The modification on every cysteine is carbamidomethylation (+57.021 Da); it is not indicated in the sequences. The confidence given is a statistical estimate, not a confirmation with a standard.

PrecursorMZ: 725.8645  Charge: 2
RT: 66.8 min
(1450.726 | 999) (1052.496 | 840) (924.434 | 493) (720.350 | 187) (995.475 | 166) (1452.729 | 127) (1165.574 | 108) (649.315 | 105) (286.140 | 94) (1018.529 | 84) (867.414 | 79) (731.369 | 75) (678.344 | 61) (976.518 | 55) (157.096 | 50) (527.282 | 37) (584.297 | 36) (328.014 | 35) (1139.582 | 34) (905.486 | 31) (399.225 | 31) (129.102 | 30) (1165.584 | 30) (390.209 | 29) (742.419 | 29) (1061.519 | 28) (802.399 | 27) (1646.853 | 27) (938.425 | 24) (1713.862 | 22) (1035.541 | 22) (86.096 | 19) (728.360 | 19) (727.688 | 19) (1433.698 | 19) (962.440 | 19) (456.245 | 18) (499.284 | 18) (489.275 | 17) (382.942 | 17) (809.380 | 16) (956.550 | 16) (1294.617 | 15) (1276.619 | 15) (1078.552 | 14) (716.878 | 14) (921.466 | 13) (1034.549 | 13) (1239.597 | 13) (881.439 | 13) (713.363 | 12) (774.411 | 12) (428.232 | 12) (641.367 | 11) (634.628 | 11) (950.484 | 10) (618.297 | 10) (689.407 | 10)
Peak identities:
* 86.096 = imm L/I
* 129.102 = a(2)
* 157.096 = b(2)
* 286.140 = b(3)
* 390.209 = y(3)
* 399.225 = b(4)
* 456.245 = b(5)
* 489.275 = y(4)
* 499.284 = a(6)
* 527.282 = b(6)
* 584.297 = b(7)
* 649.315 = y(5)
* 713.363 = b(8)-H2O
* 720.350 = y(6)
* 731.369 = b(8)
* 774.411 = a(9)
* 802.399 = b(9)
* 867.414 = y(7)
* 924.434 = y(8)
* 962.440 = b(10)
* 995.475 = y(9)
* 1052.496 = y(10)
* 1061.519 = b(11)
* 1165.574 = y(11)
* 1276.619 = b(13)
* 1294.617 = y(12)
Top hit: GVEIGAGFACVSQR
Confidence: 0.90
Next best: none
PTMs: only the fixed ones; Elemental formula: C61H99N19O20S; Calculated mass: 1449.7034 Da; Bonds covered: 11 of 13; Protein's organism: Pseudomonas fluorescens; Neutral mass: 1449.714 Da; Residues whose order the peaks leave open: G1-V2, S12-Q13

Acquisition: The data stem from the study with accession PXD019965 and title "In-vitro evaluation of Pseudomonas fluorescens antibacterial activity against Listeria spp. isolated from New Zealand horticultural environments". The sample under study is from Pseudomonas fluorescens. Recorded for this sample: material: cells; medium: BHI broth; time: 24 h growth; extract: whole-cell lysate, tryptic digest. The peptides result from digestion with trypsin. The data come from TripleTOF 6600.